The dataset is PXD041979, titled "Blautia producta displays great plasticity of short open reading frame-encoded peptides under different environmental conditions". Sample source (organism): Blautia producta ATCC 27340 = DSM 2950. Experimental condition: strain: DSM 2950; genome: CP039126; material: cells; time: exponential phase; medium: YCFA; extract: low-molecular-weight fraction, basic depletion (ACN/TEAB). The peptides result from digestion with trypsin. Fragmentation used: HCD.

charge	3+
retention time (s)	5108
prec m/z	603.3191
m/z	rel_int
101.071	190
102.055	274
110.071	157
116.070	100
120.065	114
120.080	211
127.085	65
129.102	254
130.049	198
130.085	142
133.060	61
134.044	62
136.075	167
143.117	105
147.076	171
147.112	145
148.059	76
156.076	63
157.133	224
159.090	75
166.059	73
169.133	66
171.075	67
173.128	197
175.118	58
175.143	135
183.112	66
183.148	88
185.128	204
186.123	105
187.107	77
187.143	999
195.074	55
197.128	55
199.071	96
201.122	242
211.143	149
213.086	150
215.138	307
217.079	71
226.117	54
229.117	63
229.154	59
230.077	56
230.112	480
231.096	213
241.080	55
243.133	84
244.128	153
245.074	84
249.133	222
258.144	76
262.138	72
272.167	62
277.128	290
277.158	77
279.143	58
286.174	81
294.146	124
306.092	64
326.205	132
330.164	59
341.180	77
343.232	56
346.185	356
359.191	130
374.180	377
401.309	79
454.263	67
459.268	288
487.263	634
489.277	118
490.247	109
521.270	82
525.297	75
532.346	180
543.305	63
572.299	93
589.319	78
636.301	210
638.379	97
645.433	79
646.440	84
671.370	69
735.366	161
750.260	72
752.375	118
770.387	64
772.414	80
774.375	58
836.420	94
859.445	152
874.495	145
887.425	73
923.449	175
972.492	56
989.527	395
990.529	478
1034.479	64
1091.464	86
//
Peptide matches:
#1 LATLSGITQSTVDNLM(+15.99)K: fairly high
Theoretical neutral mass: 1806.9397 Da
Intensity explained: 20%
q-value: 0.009
Protein: Helix-turn-helix transcriptional regulator (GXM18_21415, A0ABX6JGQ6)
Position in protein: 25-41
Order not shown by the fragments: L1-A2, L4-G6, I7-Q9, N14-L15
Fragment ions: Imm-Q = 101.07 | y1-H2O = 129.10 | y1-NH3 = 130.09 | y1 = 147.11 | a2 = 157.13 | b2 = 185.13 | b3 = 286.17 | y2 = 294.15 | y3-CH4SO = 343.23 | y4 = 521.27 | b6-H2O = 525.30 | b6 = 543.31 | y5-CH4SO = 572.30 | y5 = 636.30 | b7-H2O = 638.38 | y6-CH4SO = 671.37 | y6 = 735.37 | y7-CH4SO = 772.41 | y7 = 836.42 | y8-CH4SO = 859.45 | y8 = 923.45 | y9-NH3 = 1034.48